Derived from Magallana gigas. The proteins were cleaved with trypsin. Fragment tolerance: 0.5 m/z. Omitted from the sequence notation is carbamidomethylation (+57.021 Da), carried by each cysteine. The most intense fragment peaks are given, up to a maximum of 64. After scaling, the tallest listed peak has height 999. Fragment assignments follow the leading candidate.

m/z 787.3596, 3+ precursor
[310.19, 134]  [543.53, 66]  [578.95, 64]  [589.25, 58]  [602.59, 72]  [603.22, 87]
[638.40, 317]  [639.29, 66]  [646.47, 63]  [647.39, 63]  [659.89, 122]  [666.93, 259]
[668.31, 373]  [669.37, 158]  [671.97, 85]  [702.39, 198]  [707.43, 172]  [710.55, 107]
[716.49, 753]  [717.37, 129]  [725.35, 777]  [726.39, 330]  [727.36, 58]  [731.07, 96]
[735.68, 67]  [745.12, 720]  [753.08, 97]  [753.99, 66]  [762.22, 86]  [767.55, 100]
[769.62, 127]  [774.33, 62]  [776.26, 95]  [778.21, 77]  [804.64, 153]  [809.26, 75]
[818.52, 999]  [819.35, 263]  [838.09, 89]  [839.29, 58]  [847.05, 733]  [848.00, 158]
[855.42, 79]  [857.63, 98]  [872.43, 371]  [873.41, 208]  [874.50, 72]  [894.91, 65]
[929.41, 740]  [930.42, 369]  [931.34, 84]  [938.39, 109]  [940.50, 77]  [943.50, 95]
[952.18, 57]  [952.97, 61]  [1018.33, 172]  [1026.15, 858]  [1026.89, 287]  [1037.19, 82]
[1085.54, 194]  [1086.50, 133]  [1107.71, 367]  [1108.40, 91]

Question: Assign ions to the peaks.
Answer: y2 +YK = 310.19; y5 +PNF = 668.31; y6 +G = 725.35; y7 +F = 872.43; y8 +G = 929.41; y10 +GV = 1085.54; y10++ = 543.53; y11++ +A = 578.95; y12++ +W = 671.97; y18++ = 1037.19; b6 = 776.26; b8 +EI = 1018.33; b9++ +W = 603.22; b10++ +A = 638.40; b11++ +G = 666.93; b12++ +V = 716.49; b13++ +G = 745.12; b14++ +F = 818.52; b15++ +G = 847.05; b18++ +PNF = 1026.15; b19++ +Y = 1107.71; y7-NH3 = 855.42; b15-H2O++ = 838.09; b17-H2O++ = 943.50; b12-H2O++ or y6-H2O = 707.43; y5 13C = 669.37; y6 13C = 726.39; y7 13C = 873.41; y8 13C = 930.42; y10 13C = 1086.50

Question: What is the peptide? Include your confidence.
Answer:
  MRDEEDEIWAGVGFGPNFYK: 99%

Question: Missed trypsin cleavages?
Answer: The chain stayed uncut after R2, which makes 1.